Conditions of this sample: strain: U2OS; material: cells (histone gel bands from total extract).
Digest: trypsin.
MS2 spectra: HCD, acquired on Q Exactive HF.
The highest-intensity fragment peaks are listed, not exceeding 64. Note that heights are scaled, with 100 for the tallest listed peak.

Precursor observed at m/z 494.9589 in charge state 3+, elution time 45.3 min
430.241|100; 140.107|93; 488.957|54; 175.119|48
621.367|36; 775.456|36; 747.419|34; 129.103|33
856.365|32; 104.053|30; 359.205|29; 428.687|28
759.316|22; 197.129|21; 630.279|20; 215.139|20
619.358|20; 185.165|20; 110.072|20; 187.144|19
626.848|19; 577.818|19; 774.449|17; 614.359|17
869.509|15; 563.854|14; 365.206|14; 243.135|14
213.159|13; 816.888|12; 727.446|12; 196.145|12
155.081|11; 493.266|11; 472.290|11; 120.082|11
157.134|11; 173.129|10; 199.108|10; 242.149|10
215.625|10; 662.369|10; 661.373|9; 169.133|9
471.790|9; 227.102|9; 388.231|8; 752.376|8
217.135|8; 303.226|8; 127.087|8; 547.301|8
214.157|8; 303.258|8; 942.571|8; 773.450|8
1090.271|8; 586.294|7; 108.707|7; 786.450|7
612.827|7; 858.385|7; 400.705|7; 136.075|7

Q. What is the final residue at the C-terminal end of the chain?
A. Arginine (R)

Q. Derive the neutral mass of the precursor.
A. Subtract 1.00728 from the m/z and multiply the result by 3: 1481.855 Da.

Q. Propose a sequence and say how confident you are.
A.
  QLDK(prop)SKLK(prop)PGTR: 90%

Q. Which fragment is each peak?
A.
175.12: y1
214.16: a2
215.63: y4++
242.15: b2
430.24: y4
471.79: y8++
488.96: precursor-H2O+++
563.85: y9++
614.36: y5
621.37: y10++
727.45: y6
869.51: b7
942.57: y8